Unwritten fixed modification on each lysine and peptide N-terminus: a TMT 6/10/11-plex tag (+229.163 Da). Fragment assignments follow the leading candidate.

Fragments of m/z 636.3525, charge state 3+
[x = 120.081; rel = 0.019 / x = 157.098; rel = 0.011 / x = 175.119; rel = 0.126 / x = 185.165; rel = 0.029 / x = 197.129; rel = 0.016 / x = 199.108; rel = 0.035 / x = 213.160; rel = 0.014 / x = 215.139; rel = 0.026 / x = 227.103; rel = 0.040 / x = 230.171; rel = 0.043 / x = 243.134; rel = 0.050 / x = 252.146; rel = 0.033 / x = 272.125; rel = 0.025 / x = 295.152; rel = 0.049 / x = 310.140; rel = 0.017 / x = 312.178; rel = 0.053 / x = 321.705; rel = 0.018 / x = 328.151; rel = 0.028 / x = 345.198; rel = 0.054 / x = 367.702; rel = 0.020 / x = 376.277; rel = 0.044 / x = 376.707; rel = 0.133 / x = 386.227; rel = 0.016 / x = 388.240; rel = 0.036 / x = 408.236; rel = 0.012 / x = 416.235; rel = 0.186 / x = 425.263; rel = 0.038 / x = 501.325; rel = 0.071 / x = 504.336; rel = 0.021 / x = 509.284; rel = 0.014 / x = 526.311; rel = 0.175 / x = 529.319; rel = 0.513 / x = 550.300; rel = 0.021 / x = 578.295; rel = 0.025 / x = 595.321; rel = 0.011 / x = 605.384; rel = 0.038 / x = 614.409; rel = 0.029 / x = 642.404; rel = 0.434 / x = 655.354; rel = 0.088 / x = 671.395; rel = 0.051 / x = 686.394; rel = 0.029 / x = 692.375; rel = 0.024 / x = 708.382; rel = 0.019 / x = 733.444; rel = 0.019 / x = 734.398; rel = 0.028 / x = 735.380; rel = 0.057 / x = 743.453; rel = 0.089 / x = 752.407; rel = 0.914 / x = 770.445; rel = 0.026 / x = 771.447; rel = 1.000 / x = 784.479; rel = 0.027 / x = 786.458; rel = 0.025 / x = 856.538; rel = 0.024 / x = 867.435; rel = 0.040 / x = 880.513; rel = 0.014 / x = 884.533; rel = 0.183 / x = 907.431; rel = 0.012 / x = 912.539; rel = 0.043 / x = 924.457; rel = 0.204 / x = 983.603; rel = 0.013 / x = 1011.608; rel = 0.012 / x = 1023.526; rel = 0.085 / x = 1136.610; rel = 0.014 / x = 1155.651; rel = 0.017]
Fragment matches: y1 at 175.119, y2 at 312.178, y3 at 425.263, y4 at 526.311, y5 at 655.354, y6 at 752.407, y6++ at 376.707, y7 at 867.435, y8 at 924.457, y9 at 1023.526, y10 at 1136.610, b1 at 345.198, b2 at 416.235, b3 at 529.319, b4 at 642.404, b5 at 771.447, b6 at 884.533, b7 at 983.603, b9 at 1155.651, y2-NH3 at 295.152, y3-NH3 at 408.236, y4-NH3 at 509.284, y6-H2O at 734.398, y6-NH3 at 735.380, y6-H2O++ at 367.702, y8-NH3 at 907.431, a2 at 388.240, a3 at 501.325, a4 at 614.409, a5 at 743.453, a6 at 856.538, internal VG at 157.098, internal IV-CO at 185.165, internal TL-H2O at 197.129, internal PE-CO at 199.108, internal IV at 213.160, internal TL at 215.139, internal PE at 227.103, internal LE at 243.134, internal VGD at 272.125, internal PET-H2O at 310.140, internal PET at 328.151, internal PETLH at 578.295, tag ion at 230.171
Sequence: DAILEIVGDPETLHR
Estimated confidence: 99%
Elemental formula: C81[13C]4H140N21[15N]O27 | Precursor error: -0.3 ppm | Bond coverage: 14 of 14 | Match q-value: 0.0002 | Observed mass: 1906.036 Da | Residues whose order the peaks leave open: none

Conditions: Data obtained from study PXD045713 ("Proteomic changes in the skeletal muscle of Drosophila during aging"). Sample origin: Drosophila melanogaster. The sample: run type: fraction series; strain: w1118; material: thorax (skeletal muscle), male; mixed conditions: age 1 week and 8 weeks; fraction: 14. The sample was digested using trypsin. Spectra from Orbitrap Fusion, fragmentation method HCD.